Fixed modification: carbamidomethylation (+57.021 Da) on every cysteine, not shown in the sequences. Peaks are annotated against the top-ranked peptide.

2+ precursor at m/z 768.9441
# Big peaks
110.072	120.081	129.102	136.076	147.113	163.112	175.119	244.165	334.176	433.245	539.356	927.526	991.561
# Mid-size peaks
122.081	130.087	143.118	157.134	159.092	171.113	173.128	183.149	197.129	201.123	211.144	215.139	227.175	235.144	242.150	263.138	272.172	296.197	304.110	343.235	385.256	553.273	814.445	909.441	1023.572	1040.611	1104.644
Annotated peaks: y_1 +K 147.113 | y_2 +P 244.165 | y_3 +V 343.235 | y_5 +PV 539.356 | y_9 991.561 | y_10 +I 1104.644 | b_2 +GI 171.113 | b_3 +Y 334.176 | b_4 +V 433.245 | y_1-H2O 129.102 | y_1-NH3 130.087 | a_2 143.118 | int(PV) 197.129 | int(YV-CO) 235.144 | int(YV) 263.138 | int(PVV) 296.197 | imm. F 120.081 | imm. Y 136.076
Call: GIYVIGFTFPVVPK, 0.99
Formula: C78H117N15O17; Mass error: -1.0 ppm; Backbone bonds with an ion: 8 of 13; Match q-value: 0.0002; Neutral mass: 1535.874 Da; Order not fixed by the main ion series: G1-I2, G6-F9, P10-V11

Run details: This one is from Pocillopora acuta. Sample conditions: material: whole larvae (pool of 10); time: stage 4 settler. Protein digestion was performed with trypsin. Recorded with HCD fragmentation (instrument: Q Exactive HF).